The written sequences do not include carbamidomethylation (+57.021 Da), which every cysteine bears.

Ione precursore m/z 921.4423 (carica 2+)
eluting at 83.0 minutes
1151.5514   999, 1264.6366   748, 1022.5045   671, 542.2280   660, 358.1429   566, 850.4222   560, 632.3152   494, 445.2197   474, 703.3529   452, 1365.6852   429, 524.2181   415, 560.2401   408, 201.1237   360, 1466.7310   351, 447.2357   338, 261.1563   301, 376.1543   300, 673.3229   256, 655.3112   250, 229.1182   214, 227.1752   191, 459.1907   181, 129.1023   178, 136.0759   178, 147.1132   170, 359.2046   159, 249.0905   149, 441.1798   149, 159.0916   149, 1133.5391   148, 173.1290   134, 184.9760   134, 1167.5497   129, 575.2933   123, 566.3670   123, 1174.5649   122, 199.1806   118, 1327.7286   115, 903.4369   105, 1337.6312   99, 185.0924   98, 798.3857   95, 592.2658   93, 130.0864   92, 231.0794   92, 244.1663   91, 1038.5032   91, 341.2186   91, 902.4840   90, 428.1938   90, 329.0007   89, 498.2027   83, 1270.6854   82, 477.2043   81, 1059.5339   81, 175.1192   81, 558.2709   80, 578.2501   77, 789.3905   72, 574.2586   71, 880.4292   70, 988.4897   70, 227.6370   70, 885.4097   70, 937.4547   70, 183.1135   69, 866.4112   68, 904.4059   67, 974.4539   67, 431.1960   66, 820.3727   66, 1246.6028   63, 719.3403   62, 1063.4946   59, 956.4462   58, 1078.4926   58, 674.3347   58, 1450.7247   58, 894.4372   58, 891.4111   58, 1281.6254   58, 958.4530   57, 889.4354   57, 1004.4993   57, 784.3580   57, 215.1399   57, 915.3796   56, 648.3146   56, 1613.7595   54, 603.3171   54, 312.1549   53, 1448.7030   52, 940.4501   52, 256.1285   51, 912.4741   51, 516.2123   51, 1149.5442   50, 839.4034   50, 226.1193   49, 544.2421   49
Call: EVM(ox)TTLETAFAGQWNK, probability 0.99
Elemental formula: C81H124N20O27S
Calculated monoisotopic mass: 1840.8666 Da
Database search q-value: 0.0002
Explained peaks: 147.1132 (y1) | 261.1563 (y2) | 447.2357 (y3) | 575.2933 (y4) | 632.3152 (y5) | 703.3529 (y6) | 850.4222 (y7) | 1022.5045 (y9) | 1151.5514 (y10) | 1264.6366 (y11) | 1365.6852 (y12) | 1466.7310 (y13) | 1613.7595 (y14) | 229.1182 (b2) | 376.1543 (b3) | 477.2043 (b4) | 578.2501 (b5) | 820.3727 (b7) | 129.1023 (y1-H2O) | 130.0864 (y1-NH3) | 558.2709 (y4-NH3) | 1004.4993 (y9-H2O) | 1133.5391 (y10-H2O) | 674.3347 (y12-H2O^2) | 798.3857 (y14-H2O^2) | 312.1549 (b3-CH4SO) | 358.1429 (b3-H2O) | 459.1907 (b4-H2O) | 560.2401 (b5-H2O) | 673.3229 (b6-H2O) | 974.4539 (b9-H2O) | 201.1237 (a2) | 215.1399 (int(TL)) | 231.0794 (int(M(ox)T-H2O)) | 249.0905 (int(M(ox)T)) | 159.0916 (imm(W))

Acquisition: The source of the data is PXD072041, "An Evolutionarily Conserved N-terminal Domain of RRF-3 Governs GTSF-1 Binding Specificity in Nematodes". Species listed for the study: Caenorhabditis briggsae and Pristionchus pacificus. Experimental condition: material: whole animals (gravid adults); genotype: wild type; treatment: IgG control (rabbit IgG); time: adult; extract: immunoprecipitation. Digest: trypsin. Data were collected with HCD fragmentation on Q Exactive Plus.